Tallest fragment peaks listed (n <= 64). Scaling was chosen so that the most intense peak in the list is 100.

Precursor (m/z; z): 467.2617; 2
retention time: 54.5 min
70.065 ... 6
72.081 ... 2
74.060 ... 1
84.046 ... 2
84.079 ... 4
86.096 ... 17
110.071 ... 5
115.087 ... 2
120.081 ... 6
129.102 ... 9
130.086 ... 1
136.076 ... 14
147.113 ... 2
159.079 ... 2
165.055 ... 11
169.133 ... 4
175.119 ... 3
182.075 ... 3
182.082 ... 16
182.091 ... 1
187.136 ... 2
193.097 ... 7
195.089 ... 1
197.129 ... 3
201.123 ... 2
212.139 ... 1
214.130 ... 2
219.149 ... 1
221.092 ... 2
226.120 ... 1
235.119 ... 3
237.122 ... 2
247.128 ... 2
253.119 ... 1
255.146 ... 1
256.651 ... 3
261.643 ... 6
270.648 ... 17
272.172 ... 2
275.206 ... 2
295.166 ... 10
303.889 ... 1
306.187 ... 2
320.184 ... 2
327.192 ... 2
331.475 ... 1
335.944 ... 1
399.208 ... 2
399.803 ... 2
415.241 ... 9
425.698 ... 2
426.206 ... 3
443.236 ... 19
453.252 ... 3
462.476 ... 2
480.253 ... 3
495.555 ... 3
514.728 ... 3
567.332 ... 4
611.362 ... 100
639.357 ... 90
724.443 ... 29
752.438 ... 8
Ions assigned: y1 at 182.082, y2 at 295.166, b2 at 214.130, b4 at 443.236, b5++ at 270.648, b6 at 639.357, b6++ at 320.184, b7 at 752.438, b4-NH3 at 426.206, b5-H2O++ at 261.643, a4 at 415.241, a6 at 611.362, a7 at 724.443, internal PV-CO at 169.133, internal PV at 197.129, imm. P at 70.065, imm. V at 72.081, imm. T at 74.060, imm. Q-NH3 at 84.046, imm. L/I at 86.096, imm. Y at 136.076
Ranked matches: {"GRQTPVLY": 0.95}
Chemical formula: C42H68N12O12
Precursor error: +0.9 ppm
Intensity explained: 76%
Bond coverage: 5 of 7
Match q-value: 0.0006

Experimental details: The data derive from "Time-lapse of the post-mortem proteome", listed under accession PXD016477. The sample analysed here came from Mus musculus. Experimental condition: strain: CBB6F1; material: mandible (dentary); genotype: wild type; treatment: post-mortem at 21 °C; time: 24 h post-mortem. Protease used: trypsin. Recorded on Q Exactive.